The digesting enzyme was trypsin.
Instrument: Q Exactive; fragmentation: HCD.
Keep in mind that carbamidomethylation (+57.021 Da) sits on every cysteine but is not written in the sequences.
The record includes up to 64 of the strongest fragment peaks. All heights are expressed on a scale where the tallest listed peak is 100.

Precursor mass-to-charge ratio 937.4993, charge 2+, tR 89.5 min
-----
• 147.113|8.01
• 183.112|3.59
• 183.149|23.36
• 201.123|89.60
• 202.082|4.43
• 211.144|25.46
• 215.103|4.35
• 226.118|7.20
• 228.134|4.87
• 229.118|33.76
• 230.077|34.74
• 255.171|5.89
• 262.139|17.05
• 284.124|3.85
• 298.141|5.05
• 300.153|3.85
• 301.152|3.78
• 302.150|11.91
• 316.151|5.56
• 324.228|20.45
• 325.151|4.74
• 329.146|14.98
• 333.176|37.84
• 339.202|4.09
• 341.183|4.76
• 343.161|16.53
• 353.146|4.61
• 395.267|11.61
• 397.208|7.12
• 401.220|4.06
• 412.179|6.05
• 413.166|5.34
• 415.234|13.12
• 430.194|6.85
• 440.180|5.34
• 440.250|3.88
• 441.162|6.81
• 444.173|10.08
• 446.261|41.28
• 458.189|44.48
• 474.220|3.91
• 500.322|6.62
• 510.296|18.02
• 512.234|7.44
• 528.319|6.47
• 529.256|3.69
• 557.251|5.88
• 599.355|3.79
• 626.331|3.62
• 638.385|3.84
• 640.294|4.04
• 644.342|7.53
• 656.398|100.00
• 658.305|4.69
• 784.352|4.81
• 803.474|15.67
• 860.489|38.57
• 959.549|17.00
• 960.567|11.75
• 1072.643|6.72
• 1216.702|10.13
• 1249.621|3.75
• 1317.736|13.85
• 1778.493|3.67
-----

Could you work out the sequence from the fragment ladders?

Taking the precursor at m/z 937.4993 with its charge of 2+, we get a neutral mass of 1872.984 Da.

y ladder, starting at 19.018 for water plus a proton, read from the C-terminus:
y1 147.113: +128.095 = K
y2 262.139: +115.026 = D
y3 333.176: +71.037 = A
y4 446.261: +113.085 = L/I
y6 656.398: +210.137 = perhaps L/I + P (order unknown)
y7 803.474: +147.076 = F
y8 860.489: +57.015 = G
y9 959.549: +99.060 = V
y10 1072.643: +113.094 = L/I
y12 1216.702: +144.059 = perhaps G + S (order unknown)
y13 1317.736: +101.034 = T
Remaining mass between the last y ion and MH+: 556.26 = an open gap

Series: b; read from: N-terminus; start: a proton (1.007):
b2 229.118: +228.111 = perhaps D + L/I, or E + V, or M + P (order unknown)
b3 343.161: +114.043 = N
b4 458.189: +115.028 = D
b5 557.251: +99.062 = V
b6 658.305: +101.054 = T

Sequence with mass gaps: <gap 228.111>NDVT<gap 144.059>LVGF<gap 210.137>LADK. L = Leu or Ile.

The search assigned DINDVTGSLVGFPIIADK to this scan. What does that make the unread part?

228.111: DI, 228.111 by calculation
144.059: GS, 144.053 by calculation
210.137: PI, 210.137 by calculation
Peptide mass: 1872.983 Da (calculated).

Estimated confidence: almost certain, 99%
Marked peaks: 147.113 -> y1, 183.149 -> internal PI-CO, 201.123 -> a2, 202.082 -> internal ND-CO, 211.144 -> internal PI, 215.103 -> internal DV, 228.134 -> internal IN, 229.118 -> b2, 230.077 -> internal ND, 262.139 -> y2, 300.153 -> internal IAD, 302.150 -> internal GFP, 316.151 -> y3-NH3, 324.228 -> internal PII, 325.151 -> b3-H2O, 329.146 -> internal NDV, 333.176 -> y3, 343.161 -> b3, 395.267 -> internal PIIA, 401.220 -> internal VGFP, 415.234 -> internal GFPI, 430.194 -> a4, 440.180 -> b4-H2O, 441.162 -> b4-NH3, 446.261 -> y4, 458.189 -> b4, 510.296 -> internal PIIAD, 557.251 -> b5, 638.385 -> y6-H2O, 640.294 -> b6-H2O, 656.398 -> y6, 658.305 -> b6, 784.352 -> b8-H2O, 803.474 -> y7, 860.489 -> y8, 959.549 -> y9, 1072.643 -> y10, 1216.702 -> y12, 1317.736 -> y13